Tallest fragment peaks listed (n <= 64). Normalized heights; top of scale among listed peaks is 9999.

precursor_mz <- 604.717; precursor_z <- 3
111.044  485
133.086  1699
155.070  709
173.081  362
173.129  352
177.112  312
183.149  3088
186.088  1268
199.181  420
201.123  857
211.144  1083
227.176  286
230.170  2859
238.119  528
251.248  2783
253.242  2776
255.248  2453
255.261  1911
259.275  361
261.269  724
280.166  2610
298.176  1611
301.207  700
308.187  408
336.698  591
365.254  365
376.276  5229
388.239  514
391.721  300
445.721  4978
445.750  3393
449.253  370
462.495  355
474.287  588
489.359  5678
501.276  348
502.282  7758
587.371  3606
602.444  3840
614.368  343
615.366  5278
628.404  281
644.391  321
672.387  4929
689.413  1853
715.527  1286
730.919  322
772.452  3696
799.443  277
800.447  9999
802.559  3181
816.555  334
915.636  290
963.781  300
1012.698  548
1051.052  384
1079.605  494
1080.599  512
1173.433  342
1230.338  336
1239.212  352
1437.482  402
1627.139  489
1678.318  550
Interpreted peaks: 376.276 -> y1, 489.359 -> y2, 602.444 -> y3, 715.527 -> y4, 802.559 -> y5, 915.636 -> y6, 1012.698 -> y7, 301.207 -> b1, 388.239 -> b2, 502.282 -> b4, 615.366 -> b5, 672.387 -> b6, 800.447 -> b7, 1079.605 -> b10-H2O, 474.287 -> a4, 587.371 -> a5, 644.391 -> a6, 772.452 -> a7, 173.129 -> LS-CO internal, 183.149 -> PL-CO internal, 186.088 -> GQ internal, 199.181 -> LL-CO internal, 201.123 -> LS internal, 211.144 -> PL internal, 227.176 -> LL internal, 280.166 -> PLS-H2O internal, 298.176 -> PLS internal, 230.170 -> intact tag
Sequences that fit:
1. [+229.1629]-ASGGIGQPLSLLLK[+229.1629] - high
Theoretical neutral mass: 1811.1286 Da
Matched intensity: 68%
Backbone bonds with an ion: 12 of 13
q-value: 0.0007
Protein match: Malate dehydrogenase, mitochondrial (A0A3Q2DF78)
Organism: Cyprinodon variegatus
Measured neutral mass: 1811.129 Da
Specificity: one end was not made by the enzyme

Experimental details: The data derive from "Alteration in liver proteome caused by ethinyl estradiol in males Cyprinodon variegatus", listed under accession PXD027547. Taxonomy: Cyprinodon variegatus. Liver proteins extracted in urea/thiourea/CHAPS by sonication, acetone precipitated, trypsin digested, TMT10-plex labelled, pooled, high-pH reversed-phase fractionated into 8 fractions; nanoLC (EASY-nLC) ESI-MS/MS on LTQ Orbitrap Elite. Sample details: run type: fraction series; material: liver; sex: male; TMT mix: 5 ethinyl estradiol 100 ng/L pools and 5 solvent control (DMSO) pools; time: 7 days exposure. Protease: trypsin. Recorded on LTQ Orbitrap Elite.